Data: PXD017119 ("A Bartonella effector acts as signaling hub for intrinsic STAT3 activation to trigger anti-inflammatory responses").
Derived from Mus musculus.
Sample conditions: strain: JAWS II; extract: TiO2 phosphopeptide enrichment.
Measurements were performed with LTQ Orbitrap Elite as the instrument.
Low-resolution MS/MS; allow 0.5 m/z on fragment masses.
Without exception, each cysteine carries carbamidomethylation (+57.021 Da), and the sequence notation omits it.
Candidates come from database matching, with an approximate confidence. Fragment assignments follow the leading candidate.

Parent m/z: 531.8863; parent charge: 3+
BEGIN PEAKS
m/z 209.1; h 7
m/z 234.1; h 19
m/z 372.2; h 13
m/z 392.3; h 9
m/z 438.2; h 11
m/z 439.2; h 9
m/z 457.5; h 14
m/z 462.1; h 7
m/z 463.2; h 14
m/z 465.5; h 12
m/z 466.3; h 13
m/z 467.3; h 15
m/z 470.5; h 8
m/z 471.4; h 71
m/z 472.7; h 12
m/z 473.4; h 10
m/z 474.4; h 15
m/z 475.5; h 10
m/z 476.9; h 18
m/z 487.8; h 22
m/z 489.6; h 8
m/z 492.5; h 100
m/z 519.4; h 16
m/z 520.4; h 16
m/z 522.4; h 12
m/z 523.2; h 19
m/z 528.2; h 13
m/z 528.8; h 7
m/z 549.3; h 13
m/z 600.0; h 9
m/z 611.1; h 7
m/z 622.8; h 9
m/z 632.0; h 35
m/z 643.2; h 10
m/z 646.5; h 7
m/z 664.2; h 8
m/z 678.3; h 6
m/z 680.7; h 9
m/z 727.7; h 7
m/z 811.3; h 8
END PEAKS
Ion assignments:
  234.1 y2
  462.1 y4
  549.3 y5
  664.2 y6
  811.3 y7
  528.2 y9++
  372.2 b3
  392.3 b6++
  523.2 b8++
  680.7 b11++
  646.5 y6-H2O
  474.4 b8-H3PO4++
  632.0 b11-H3PO4++
Proposed peptide: RSKS[Phospho]EDM[Oxidation]DSVESK (60%); alternatively RS[Phospho]KSEDM[Oxidation]DSVESK (40%)
Measured neutral mass: 1592.637 Da